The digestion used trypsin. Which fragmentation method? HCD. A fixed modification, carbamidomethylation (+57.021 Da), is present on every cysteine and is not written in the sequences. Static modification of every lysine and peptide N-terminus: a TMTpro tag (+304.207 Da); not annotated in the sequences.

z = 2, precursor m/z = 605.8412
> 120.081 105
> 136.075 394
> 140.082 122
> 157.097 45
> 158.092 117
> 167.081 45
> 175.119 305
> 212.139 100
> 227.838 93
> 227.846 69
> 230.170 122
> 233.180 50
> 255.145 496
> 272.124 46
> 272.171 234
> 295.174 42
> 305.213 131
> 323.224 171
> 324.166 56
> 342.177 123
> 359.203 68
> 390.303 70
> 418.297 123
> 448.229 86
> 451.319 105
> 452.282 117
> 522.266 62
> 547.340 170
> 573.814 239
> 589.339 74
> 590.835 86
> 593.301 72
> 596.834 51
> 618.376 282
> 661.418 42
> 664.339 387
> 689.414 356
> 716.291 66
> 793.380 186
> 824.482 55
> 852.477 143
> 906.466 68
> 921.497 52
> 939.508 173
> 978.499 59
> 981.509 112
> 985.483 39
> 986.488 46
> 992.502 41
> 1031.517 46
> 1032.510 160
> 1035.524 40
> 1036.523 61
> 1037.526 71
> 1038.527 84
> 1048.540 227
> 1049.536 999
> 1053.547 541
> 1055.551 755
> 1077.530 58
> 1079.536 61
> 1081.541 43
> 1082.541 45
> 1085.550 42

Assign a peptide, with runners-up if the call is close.
LEAAYSPR
Estimated probability: 0.99

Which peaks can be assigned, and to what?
{"175.119": "y1", "272.171": "y2", "359.203": "y3", "522.266": "y4", "593.301": "y5", "664.339": "y6", "793.380": "y7", "418.297": "b1", "547.340": "b2", "618.376": "b3", "689.414": "b4", "852.477": "b5", "939.508": "b6", "158.092": "y1-17", "255.145": "y2-17", "342.177": "y3-17", "921.497": "b6-18", "390.303": "a1", "661.418": "a4", "824.482": "a5", "596.834": "p-18^2+", "272.124": "internal EAA", "136.075": "imm(Y)", "305.213": "intact tag"}

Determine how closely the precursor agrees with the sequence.
Calculated m/z: 605.8412; error: 0.0 ppm.

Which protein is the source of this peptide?
Small subunit processome component 20 homolog (UTP20, O75691), residues 2632 to 2639.

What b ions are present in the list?
b1, b2, b3, b4, b5 and b6.

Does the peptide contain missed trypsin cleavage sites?
No, none.